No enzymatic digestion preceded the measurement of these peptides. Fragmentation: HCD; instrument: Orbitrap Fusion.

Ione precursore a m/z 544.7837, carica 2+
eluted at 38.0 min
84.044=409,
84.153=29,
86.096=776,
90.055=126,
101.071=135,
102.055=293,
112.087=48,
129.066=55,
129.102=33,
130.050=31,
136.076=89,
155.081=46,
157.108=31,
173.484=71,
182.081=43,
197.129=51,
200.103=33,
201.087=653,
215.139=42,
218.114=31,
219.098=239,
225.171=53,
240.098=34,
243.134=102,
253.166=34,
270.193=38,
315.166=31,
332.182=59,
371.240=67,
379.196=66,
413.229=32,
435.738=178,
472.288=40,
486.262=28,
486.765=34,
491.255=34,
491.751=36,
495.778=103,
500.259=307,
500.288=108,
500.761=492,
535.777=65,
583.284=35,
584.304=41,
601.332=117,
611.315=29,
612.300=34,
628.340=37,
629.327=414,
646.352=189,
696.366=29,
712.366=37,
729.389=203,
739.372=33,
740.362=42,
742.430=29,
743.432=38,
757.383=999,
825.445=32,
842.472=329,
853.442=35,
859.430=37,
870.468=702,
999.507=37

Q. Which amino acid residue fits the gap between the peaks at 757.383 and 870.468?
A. Taking the difference yields 113.085, in agreement with leucine or isoleucine (L/I), residue mass 113.084.

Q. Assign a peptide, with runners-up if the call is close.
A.
1. RLTEEQIEA 99%

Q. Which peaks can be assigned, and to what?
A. 90.055 (y1), 219.098 (y2), 332.182 (y3), 270.193 (b2), 371.240 (b3), 500.288 (b4), 629.327 (b5), 315.166 (b5 2+), 757.383 (b6), 379.196 (b6 2+), 870.468 (b7), 435.738 (b7 2+), 999.507 (b8), 500.259 (b8 2+), 201.087 (y2-H2O), 253.166 (b2-NH3), 611.315 (b5-H2O), 612.300 (b5-NH3), 739.372 (b6-H2O), 740.362 (b6-NH3), 853.442 (b7-NH3), 491.255 (b8-H2O 2+), 491.751 (b8-NH3 2+), 472.288 (a4), 601.332 (a5), 729.389 (a6), 842.472 (a7), 535.777 (prec-H2O 2+), 197.129 (LT-H2O internal), 215.139 (LT internal), 243.134 (IE internal), 84.044 (immonium E-H2O), 86.096 (immonium L/I), 101.071 (immonium Q), 102.055 (immonium E), 112.087 (immonium R-NH3)

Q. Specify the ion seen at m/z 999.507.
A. The ion b8 accounts for m/z 999.507: the first 8 residues (RLTEEQIE), charge 1+.

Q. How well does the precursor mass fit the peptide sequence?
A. Theoretical m/z = 544.7828, thus error = +1.7 ppm.